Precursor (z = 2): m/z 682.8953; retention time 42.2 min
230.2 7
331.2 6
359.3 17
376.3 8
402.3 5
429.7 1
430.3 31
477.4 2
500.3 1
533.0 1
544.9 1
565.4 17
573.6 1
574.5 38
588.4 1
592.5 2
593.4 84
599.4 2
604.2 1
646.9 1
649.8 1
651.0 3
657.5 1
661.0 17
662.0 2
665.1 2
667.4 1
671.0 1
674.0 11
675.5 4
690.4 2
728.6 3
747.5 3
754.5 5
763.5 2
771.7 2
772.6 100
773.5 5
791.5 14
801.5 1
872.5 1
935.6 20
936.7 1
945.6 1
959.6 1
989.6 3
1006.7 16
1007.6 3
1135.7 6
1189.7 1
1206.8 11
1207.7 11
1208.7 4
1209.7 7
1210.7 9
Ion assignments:
376.3,y1
477.4,y2
574.5,y3
675.5,y4
772.6,y5
935.6,y6
1006.7,y7
359.3,b1
430.3,b2
593.4,b3
690.4,b4
791.5,b5
754.5,y5-H2O
331.2,a1
402.3,a2
565.4,a3
674.0,precursor-H2O++
936.7,y6 isotope
1007.6,y7 isotope
Rank 1: [+229.1629]-EAYPTPTK[+229.1629]
Certainty: high
Also possible: none close
Modifications: a TMT 6/10/11-plex tag on the N-terminus and a TMT 6/10/11-plex tag on K8
Molecular formula: C57[13C]8H103N11[15N]2O18
Calculated mass: 1363.7753 Da
Explained intensity: 76%
Bonds covered: 7 of 7
Protein: Oxysterol-binding protein-related protein 8 (OSBPL8, Q9BZF1)
Protein positions: 50-57
Organism: Homo sapiens
Neutral mass: 1363.776 Da
Residues whose order the peaks leave open: none

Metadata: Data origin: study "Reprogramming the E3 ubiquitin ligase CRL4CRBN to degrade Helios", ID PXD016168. Material from Homo sapiens was analysed. The digestion used trypsin. Spectra from Orbitrap Fusion Lumos, fragmentation method CID. MS2 resolution: low (0.5 m/z tolerance).